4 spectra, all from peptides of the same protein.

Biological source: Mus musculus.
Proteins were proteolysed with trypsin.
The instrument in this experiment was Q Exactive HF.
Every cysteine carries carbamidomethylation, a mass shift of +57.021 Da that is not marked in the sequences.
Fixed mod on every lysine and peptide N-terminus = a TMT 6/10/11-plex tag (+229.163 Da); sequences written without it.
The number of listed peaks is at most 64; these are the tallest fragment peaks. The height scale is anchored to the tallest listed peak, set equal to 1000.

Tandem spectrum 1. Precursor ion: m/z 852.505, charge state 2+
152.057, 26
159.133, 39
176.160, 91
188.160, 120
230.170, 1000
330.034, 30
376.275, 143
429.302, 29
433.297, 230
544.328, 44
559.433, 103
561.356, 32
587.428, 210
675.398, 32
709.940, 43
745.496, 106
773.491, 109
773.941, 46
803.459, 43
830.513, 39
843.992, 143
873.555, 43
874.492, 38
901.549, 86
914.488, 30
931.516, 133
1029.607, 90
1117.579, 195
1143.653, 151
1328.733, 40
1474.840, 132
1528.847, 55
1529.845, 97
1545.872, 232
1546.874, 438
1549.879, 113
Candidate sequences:
  KGEGAQNQGK, probability 99%
Fragment matches: 376.275 is y1 | 433.297 is y2 | 561.356 is y3 | 675.398 is y4 | 803.459 is y5 | 874.492 is y6 | 931.516 is y7 | 1117.579 is y9 | 587.428 is b1 | 773.491 is b3 | 830.513 is b4 | 901.549 is b5 | 1029.607 is b6 | 1143.653 is b7 | 1328.733 is b9 | 544.328 is y3-NH3 | 914.488 is y7-NH3 | 559.433 is a1 | 745.496 is a3 | 873.555 is a5 | 843.992 is precursor-NH3++ | 230.170 is intact tag

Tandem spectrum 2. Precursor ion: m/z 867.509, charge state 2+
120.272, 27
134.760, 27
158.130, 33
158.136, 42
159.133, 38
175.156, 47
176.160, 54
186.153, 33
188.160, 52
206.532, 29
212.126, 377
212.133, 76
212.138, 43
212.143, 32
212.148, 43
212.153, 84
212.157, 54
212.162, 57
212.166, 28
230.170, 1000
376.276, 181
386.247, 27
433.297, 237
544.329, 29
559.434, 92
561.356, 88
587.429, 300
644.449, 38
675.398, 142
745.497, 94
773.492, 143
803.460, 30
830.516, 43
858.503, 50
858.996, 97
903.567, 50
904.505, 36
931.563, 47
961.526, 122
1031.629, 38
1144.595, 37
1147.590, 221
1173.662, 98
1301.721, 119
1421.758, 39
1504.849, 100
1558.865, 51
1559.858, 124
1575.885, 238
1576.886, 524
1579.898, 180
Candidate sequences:
  KGEGTQNQGK, probability 99%
Fragment matches: 376.276 is y1 | 433.297 is y2 | 561.356 is y3 | 675.398 is y4 | 803.460 is y5 | 904.505 is y6 | 961.526 is y7 | 1147.590 is y9 | 587.429 is b1 | 644.449 is b2 | 773.492 is b3 | 830.516 is b4 | 931.563 is b5 | 1173.662 is b7 | 1301.721 is b8 | 544.329 is y3-NH3 | 559.434 is a1 | 745.497 is a3 | 903.567 is a5 | 858.503 is precursor-H2O++ | 858.996 is precursor-NH3++ | 230.170 is intact tag

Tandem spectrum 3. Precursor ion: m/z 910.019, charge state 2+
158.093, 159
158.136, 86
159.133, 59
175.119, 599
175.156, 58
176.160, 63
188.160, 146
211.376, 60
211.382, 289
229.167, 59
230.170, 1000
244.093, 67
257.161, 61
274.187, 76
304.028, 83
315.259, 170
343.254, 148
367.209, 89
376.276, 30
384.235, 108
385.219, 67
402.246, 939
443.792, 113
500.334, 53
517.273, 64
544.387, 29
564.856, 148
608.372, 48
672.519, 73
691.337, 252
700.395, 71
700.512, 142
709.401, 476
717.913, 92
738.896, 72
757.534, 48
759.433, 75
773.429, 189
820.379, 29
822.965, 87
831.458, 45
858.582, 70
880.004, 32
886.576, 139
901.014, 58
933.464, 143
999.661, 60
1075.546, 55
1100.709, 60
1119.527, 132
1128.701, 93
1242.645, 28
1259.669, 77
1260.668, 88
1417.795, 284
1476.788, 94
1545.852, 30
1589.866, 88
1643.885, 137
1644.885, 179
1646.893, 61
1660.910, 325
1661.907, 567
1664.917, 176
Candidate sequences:
  LKGELESSDQVR, probability 99%
Fragment matches: 175.119 is y1 | 274.187 is y2 | 402.246 is y3 | 517.273 is y4 | 691.337 is y6 | 820.379 is y7 | 933.464 is y8 | 1119.527 is y10 | 1476.788 is y11 | 738.896 is y11++ | 343.254 is b1 | 700.512 is b2 | 757.534 is b3 | 886.576 is b4 | 999.661 is b5 | 1128.701 is b6 | 564.856 is b6++ | 608.372 is b7++ | 1417.795 is b9 | 709.401 is b9++ | 1545.852 is b10 | 773.429 is b10++ | 822.965 is b11++ | 158.093 is y1-NH3 | 257.161 is y2-NH3 | 384.235 is y3-H2O | 385.219 is y3-NH3 | 700.395 is b9-H2O++ | 315.259 is a1 | 672.519 is a2 | 858.582 is a4 | 1100.709 is a6 | 901.014 is precursor-H2O++ | 244.093 is internal DQ | 230.170 is intact tag

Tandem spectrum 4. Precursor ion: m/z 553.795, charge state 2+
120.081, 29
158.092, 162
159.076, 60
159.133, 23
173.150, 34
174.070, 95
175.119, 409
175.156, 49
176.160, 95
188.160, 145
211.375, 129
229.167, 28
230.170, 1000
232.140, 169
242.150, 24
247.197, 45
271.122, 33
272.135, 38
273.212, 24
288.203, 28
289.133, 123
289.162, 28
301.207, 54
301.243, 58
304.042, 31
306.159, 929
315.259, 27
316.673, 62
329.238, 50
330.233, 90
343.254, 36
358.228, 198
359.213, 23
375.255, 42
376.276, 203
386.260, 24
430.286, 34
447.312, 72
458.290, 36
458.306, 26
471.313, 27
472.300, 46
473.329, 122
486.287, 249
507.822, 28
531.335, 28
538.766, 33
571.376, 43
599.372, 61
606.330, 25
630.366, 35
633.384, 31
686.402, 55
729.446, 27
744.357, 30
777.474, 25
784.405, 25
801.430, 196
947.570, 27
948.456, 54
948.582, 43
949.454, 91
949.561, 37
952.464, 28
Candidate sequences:
  QQLSDMR, probability 98%
Fragment matches: 175.119 is y1 | 306.159 is y2 | 358.228 is b1 | 486.287 is b2 | 599.372 is b3 | 686.402 is b4 | 801.430 is b5 | 158.092 is y1-NH3 | 289.133 is y2-NH3 | 784.405 is b5-NH3 | 330.233 is a1 | 458.290 is a2 | 571.376 is a3 | 242.150 is internal QL | 230.170 is intact tag

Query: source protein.
Ribosome-binding protein 1 (Rrbp1, Q99PL5).